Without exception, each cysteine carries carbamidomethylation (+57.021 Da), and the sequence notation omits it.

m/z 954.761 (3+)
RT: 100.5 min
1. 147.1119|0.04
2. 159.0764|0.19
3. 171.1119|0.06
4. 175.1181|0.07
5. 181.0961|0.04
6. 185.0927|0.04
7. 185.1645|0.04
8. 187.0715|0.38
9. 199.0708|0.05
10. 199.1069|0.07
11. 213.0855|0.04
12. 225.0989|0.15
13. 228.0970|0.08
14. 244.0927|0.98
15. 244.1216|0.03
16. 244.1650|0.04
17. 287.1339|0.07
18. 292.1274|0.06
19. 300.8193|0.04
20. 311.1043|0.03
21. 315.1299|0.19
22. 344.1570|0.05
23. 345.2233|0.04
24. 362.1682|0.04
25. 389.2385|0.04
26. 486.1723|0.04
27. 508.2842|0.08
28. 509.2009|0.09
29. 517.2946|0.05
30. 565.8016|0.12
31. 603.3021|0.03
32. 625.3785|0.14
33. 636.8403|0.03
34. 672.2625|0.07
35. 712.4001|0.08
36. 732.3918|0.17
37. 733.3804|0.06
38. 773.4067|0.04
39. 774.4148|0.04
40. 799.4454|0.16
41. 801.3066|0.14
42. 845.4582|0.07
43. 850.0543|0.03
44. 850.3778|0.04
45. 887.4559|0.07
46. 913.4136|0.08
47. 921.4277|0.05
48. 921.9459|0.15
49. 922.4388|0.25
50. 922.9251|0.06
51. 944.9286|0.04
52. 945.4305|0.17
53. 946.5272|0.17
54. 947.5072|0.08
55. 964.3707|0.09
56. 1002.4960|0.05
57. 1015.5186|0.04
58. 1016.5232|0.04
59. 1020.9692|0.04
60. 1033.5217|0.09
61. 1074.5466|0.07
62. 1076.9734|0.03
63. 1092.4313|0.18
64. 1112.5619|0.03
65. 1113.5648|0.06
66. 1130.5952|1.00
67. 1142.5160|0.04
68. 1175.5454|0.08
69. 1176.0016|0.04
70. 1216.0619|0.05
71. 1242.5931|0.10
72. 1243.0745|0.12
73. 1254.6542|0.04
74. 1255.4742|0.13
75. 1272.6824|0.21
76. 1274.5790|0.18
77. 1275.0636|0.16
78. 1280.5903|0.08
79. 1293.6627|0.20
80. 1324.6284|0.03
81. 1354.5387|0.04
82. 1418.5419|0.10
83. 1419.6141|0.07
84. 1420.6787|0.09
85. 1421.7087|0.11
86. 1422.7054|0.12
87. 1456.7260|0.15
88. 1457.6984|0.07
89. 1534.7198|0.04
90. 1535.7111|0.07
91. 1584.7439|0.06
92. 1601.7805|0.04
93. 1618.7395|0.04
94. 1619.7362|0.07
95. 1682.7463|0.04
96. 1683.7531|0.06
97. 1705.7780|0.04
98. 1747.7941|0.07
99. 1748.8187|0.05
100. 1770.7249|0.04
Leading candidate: DAGAPTYM[+15.9949]YEYQYYPSFSSPQRPK - 99%
PTMs: oxidation on M8
Monoisotopic mass: 2861.2643 Da
Intensity explained: 43%
Backbone bonds with an ion: 10 of 23
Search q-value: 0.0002
Protein match: Liver carboxylesterase 1F (Ces1f, Q64573)
Organism: Rattus norvegicus
Measured neutral mass: 2861.261 Da
Order taken from the database: D1-A2, P5-Q12, P15-F17, P20-R22
Ion assignments: 147.1119 is y1, 159.0764 is a2, 171.1119 is internal-PT-CO, 181.0961 is internal-PT-H2O, 185.0927 is internal-PS, 187.0715 is b2, 199.1069 is internal-PT, 244.0927 is b3, 244.1650 is y2, 287.1339 is a4, 292.1274 is internal-YQ, 311.1043 is internal-YM[+15.9949], 315.1299 is b4, 362.1682 is internal-PTY, 565.8016 is y10++, 625.3785 is y5, 799.4454 is y7, 1015.5186 is y9-H2O, 1016.5232 is y9-NH3, 1113.5648 is y10-NH3, 1130.5952 is y10, 1274.5790 is y20++, 1293.6627 is y11, 1456.7260 is y12

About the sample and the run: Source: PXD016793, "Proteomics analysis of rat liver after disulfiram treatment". Species: Rattus norvegicus. The sample: strain: Sprague-Dawley; material: liver; treatment: none (standard diet alone); dose: 0 mg/kg body weight; medium: standard diet; time: 12 weeks. Peptides were generated by digestion with trypsin. The spectra come from Q Exactive, and fragmentation was by HCD.